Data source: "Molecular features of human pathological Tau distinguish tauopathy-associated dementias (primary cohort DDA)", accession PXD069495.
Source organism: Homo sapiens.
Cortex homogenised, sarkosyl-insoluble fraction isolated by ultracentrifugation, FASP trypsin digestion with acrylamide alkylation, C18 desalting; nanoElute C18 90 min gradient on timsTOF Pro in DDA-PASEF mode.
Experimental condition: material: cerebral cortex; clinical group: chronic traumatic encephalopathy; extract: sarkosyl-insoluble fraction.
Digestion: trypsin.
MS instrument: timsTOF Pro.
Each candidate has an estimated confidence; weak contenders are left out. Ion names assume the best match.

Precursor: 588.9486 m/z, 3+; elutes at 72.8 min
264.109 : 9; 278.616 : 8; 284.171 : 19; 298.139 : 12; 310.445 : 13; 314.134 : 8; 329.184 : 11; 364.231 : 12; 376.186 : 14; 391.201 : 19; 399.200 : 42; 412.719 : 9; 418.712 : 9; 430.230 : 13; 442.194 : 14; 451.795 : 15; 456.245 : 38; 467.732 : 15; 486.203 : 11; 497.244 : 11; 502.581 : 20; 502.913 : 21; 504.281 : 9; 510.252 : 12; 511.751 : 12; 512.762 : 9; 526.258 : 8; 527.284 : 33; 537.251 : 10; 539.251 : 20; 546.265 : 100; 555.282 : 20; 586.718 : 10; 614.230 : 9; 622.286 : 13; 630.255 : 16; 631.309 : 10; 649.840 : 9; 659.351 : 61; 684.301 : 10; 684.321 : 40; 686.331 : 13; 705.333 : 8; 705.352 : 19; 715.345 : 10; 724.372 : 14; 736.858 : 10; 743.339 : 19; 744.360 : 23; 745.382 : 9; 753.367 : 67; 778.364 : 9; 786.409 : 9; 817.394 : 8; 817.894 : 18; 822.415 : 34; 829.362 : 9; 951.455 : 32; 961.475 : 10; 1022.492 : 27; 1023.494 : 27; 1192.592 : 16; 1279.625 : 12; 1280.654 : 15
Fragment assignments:
| m/z | ion |
|---|---|
| 284.171 | y2 |
| 298.139 | APE internal |
| 314.134 | PES internal |
| 329.184 | SGLA internal |
| 376.186 | LFD internal |
| 399.200 | y3 |
| 486.203 | b5 |
| 502.581 | y13^3 |
| 502.913 | y13^3 iso1 |
| 504.281 | LFDK internal |
| 511.751 | y8^2 |
| 526.258 | y14^3 |
| 539.251 | YLFD internal |
| 546.265 | y4 |
| 630.255 | b7 |
| 631.309 | y11-18^2 |
| 659.351 | y5 |
| 715.345 | a8 |
| 743.339 | b8 |
| 744.360 | y13-18^2 |
| 753.367 | y13^2 |
| 817.394 | y15^2 |
| 822.415 | y6 |
| 951.455 | y7 |
| 1022.492 | y8 |
| 1023.494 | y8 iso1 |
| 1192.592 | y10 |
| 1279.625 | y11 |
Candidate peptides: {"MGAPESGLAEYLFDKH": "99%"}
Formula: C79H117N19O25S | Monoisotopic mass: 1763.8189 Da | Share of listed intensity explained: 57% | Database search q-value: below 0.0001 | Species: Homo sapiens | Measured neutral mass: 1763.824 Da | Stretches of unproven order: P4-E5, K15-H16